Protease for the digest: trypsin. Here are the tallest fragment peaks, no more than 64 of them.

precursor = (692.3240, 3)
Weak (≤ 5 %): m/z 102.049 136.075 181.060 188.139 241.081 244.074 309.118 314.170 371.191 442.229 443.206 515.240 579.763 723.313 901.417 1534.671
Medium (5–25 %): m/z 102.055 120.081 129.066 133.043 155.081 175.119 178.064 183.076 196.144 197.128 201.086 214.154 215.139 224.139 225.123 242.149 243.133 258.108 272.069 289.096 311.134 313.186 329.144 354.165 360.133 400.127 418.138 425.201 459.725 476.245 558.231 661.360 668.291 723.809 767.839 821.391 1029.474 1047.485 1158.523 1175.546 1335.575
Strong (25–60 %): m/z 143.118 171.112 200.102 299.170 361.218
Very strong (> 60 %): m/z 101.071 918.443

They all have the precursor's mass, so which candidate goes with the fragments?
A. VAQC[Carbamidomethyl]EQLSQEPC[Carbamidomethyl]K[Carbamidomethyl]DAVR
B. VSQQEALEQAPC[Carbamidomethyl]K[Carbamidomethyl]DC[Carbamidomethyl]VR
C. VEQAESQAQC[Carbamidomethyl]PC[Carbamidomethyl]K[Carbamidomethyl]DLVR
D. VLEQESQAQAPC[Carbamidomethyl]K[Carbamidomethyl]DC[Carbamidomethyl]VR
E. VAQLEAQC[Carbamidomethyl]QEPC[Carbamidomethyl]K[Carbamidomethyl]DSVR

E, sequence VAQLEAQC[Carbamidomethyl]QEPC[Carbamidomethyl]K[Carbamidomethyl]DSVR. Tally of matched b and y ions: 3 for A, 2 for B, 1 for C, 2 for D and 15 for E.

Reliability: highly likely, 90%
Fragment assignments: imm Q at 101.071, imm E at 102.055, imm C(cam) at 133.043, a2 at 143.118, b2 at 171.112, y1 at 175.119, internal EA-H2O at 183.076, internal AQ at 200.102, internal EA at 201.086, internal QL-CO at 214.154, internal LE-CO at 215.139, internal LE-H2O at 225.123, internal QL at 242.149, internal LE at 243.133, internal QE at 258.108, internal QC[Carbamidomethyl] at 289.096, b3 at 299.170, internal EAQ-H2O at 311.134, internal AQL at 313.186, internal LEA at 314.170, internal EAQ at 329.144, internal AQC[Carbamidomethyl] at 360.133, y3 at 361.218, internal QLE at 371.191, internal C[Carbamidomethyl]QE-H2O at 400.127, internal C[Carbamidomethyl]QE at 418.138, internal AQLE at 442.229, internal PC[Carbamidomethyl]K[Carbamidomethyl] at 443.206, y7²⁺ at 459.725, y4 at 476.245, y8-H2O²⁺ at 515.240, internal PC[Carbamidomethyl]K[Carbamidomethyl]D at 558.231, y9-NH3²⁺ at 579.763, y5 at 661.360, y10²⁺ at 668.291, y11-H2O²⁺ at 723.313, y11-NH3²⁺ at 723.809, y12²⁺ at 767.839, y6 at 821.391, y7-NH3 at 901.417, y7 at 918.443, y8-H2O at 1029.474, y8 at 1047.485, y9-NH3 at 1158.523, y9 at 1175.546, y10 at 1335.575, y12 at 1534.671